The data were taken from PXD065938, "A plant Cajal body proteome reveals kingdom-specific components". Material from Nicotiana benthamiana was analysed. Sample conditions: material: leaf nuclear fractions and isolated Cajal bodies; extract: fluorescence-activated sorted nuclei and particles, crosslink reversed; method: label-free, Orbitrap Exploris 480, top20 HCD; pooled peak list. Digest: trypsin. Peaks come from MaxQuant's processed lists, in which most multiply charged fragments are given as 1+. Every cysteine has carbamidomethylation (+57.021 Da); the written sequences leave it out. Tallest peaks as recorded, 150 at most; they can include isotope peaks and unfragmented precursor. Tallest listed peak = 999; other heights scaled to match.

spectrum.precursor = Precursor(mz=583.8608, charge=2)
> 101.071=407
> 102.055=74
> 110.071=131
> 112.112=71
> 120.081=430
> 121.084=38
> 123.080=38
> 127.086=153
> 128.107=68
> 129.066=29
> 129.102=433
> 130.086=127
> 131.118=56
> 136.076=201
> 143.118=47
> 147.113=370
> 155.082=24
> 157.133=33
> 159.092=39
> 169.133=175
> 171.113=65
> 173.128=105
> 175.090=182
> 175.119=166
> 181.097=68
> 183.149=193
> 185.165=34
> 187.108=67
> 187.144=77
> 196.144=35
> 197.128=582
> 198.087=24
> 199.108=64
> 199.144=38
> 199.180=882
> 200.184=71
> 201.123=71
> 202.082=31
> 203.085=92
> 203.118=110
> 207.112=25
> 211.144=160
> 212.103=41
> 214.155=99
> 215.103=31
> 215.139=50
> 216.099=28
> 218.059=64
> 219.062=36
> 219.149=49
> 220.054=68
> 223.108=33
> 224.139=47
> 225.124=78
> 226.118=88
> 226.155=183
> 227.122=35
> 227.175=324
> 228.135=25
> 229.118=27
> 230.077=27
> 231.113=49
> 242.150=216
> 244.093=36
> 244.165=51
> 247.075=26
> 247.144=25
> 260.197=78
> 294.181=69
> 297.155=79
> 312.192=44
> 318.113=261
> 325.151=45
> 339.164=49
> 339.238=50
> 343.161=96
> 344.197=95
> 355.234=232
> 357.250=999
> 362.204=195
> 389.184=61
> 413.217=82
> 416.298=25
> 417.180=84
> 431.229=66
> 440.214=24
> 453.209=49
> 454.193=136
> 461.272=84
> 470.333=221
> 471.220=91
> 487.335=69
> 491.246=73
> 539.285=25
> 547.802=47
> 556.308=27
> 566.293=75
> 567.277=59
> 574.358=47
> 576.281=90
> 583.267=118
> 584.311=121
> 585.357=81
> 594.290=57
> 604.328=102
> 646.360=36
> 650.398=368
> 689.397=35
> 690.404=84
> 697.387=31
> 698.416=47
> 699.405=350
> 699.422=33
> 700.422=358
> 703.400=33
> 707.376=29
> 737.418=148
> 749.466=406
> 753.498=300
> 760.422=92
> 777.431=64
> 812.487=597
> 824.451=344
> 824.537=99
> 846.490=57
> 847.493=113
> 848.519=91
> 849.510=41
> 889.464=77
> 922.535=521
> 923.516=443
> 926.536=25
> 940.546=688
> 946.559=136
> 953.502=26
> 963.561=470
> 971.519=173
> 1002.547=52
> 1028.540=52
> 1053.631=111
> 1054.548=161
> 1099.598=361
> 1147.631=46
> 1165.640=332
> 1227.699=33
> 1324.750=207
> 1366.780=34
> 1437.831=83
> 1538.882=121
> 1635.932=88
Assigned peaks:
147.113	y1
260.197	y2
357.250	y3
470.333	y4
699.405	y6
812.487	y7
940.546	y8
1053.631	y9
227.175	b2
355.234	b3
697.387	b6
129.102	y1-H2O
130.086	y1-NH3
339.238	y3-H2O
922.535	y8-H2O
923.516	y8-NH3
199.180	a2
343.161	internal LND
440.214	internal NDIP
471.220	internal QLND
101.071	immonium Q
200.184	a2 M+1
Sequence: LLQLNDIPLK, 99%
Error: -0.0 ppm; Explained intensity: 36%; Bond coverage: 8 of 9; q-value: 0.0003; Order not shown by the fragments: N5-D6